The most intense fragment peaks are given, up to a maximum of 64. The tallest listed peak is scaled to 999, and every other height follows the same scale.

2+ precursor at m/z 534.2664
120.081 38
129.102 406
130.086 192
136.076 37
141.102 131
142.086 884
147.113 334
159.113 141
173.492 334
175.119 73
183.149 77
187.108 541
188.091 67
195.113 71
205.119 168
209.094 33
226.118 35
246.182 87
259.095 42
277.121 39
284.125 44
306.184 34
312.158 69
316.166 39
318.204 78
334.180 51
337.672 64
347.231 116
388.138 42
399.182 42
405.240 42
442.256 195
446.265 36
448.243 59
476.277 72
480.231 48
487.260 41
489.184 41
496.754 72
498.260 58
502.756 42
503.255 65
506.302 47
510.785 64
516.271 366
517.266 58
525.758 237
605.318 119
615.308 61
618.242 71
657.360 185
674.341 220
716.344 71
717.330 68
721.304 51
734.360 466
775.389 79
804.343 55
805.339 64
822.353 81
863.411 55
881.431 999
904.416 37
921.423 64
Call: K(cm)FEEETVK (confidence 75%)
Measured neutral mass: 1066.518 Da
Fragment ions:
| m/z | ion |
|---|---|
| 147.113 | y1 |
| 246.182 | y2 |
| 347.231 | y3 |
| 476.277 | y4 |
| 605.318 | y5 |
| 734.360 | y6 |
| 881.431 | y7 |
| 334.180 | b2 |
| 721.304 | b5 |
| 822.353 | b6 |
| 921.423 | b7 |
| 129.102 | y1-H2O |
| 130.086 | y1-NH3 |
| 716.344 | y6-H2O |
| 717.330 | y6-NH3 |
| 863.411 | y7-H2O |
| 316.166 | b2-H2O |
| 804.343 | b6-H2O |
| 805.339 | b6-NH3 |
| 159.113 | a1 |
| 306.184 | a2 |
| 525.758 | prec-NH3++ |
| 388.138 | int(EEE) |
| 489.184 | int(EEET) |
| 120.081 | imm(F) |

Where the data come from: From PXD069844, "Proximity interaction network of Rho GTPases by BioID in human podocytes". This sample is of Homo sapiens origin. Experimental condition: material: immortalized podocytes, streptavidin pulldown; treatment: BioID bait Cdc42; genotype: wild type. Enzyme: trypsin. Instrument = Orbitrap Fusion.